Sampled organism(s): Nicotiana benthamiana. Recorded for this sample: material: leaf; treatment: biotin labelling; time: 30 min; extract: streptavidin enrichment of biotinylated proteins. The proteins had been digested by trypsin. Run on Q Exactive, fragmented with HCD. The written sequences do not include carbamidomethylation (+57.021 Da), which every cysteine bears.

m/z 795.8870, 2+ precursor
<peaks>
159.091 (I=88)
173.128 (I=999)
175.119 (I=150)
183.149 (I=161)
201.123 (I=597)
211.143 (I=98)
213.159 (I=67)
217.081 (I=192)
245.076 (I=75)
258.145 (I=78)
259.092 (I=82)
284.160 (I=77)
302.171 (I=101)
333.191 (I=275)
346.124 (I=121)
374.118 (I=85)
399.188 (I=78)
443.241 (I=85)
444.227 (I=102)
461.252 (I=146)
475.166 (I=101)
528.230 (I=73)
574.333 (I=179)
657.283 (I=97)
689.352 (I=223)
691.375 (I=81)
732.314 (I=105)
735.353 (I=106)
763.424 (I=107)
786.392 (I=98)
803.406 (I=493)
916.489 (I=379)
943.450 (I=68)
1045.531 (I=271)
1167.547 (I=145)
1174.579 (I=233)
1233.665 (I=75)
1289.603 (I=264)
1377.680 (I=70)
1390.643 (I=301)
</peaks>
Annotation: 333.191 y2 +WK; 461.252 y3 +Q; 574.333 y4 +L; 689.352 y5 +D; 803.406 y6 +N; 916.489 y7 +I; 1045.531 y8 +E; 1174.579 y9 +E; 1289.603 y10 +D; 1390.643 y11 +T; 201.123 b2 +SL; 302.171 b3 +T; 443.241 y3-H2O; 444.227 y3-NH3; 284.160 b3-H2O; 399.188 b4-H2O; 528.230 b5-H2O; 173.128 a2; 217.081 int. TD; 245.076 int. DE; 259.092 int. EE; 346.124 int. TDE; 374.118 int. DEE; 475.166 int. TDEE; 159.091 imm. W
Candidate peptides: {"SLTDEEINDLQWK": 0.99}
PTMs: none
Elemental formula: C69H107N17O26
Calculated mass: 1589.7573 Da
Precursor error: +1.3 ppm
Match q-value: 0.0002
Observed mass: 1589.759 Da
Order taken from the database: S1-L2, W12-K13